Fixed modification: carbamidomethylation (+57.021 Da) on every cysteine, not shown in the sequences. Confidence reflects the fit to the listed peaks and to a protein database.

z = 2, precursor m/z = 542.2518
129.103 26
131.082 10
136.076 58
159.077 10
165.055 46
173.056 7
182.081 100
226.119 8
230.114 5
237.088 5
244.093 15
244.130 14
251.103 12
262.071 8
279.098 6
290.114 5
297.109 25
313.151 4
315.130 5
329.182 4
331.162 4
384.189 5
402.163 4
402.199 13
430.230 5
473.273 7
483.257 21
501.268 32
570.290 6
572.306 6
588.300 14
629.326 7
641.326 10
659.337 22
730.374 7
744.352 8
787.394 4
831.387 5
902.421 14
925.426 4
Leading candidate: ASDKVSAAGDY - firm
Mods: none; Molecular formula: C45H70N12O19; Calculated mass: 1082.4880 Da; Explained intensity: 75%; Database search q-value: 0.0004; Precursor neutral mass: 1082.489 Da; Order not fixed by the main ion series: A1-S2, D3-K4
Peak assignments:
182.08  y1
297.11  y2
925.43  y9
159.08  b2
402.20  b4
501.27  b5
588.30  b6
659.34  b7
730.37  b8
787.39  b9
902.42  b10
279.10  y2-H2O
384.19  b4-H2O
483.26  b5-H2O
570.29  b6-H2O
641.33  b7-H2O
131.08  a2
473.27  a5
173.06  internal GD
230.11  internal SAA
244.09  internal AGD
244.13  internal DK
313.15  internal SDK-H2O
315.13  internal AAGD
329.18  internal VSAA
331.16  internal SDK
430.23  internal SDKV
136.08  Imm-Y

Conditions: The sample analysed here came from Caenorhabditis elegans. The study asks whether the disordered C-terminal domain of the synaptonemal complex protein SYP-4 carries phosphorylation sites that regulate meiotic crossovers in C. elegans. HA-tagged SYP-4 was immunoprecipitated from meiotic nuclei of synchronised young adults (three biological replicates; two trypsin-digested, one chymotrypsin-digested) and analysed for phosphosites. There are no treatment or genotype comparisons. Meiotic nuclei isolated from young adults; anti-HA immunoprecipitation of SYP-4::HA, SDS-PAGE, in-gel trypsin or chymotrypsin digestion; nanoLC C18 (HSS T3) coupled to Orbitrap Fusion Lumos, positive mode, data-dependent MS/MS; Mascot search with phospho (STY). Conditions of this sample: strain: syp-4::ha(ie29); gfp::cosa-1(meIs8); genotype: HA-tagged SYP-4, GFP-tagged COSA-1; material: meiotic nuclei from germline; time: young adult (48 hours after L1); medium: peptone-enriched nematode growth medium with E. coli OP50; treatment: bait: anti-HA antibody (SYP-4::HA); extract: anti-HA immunoprecipitation, in-gel digestion. Digest: chymotrypsin.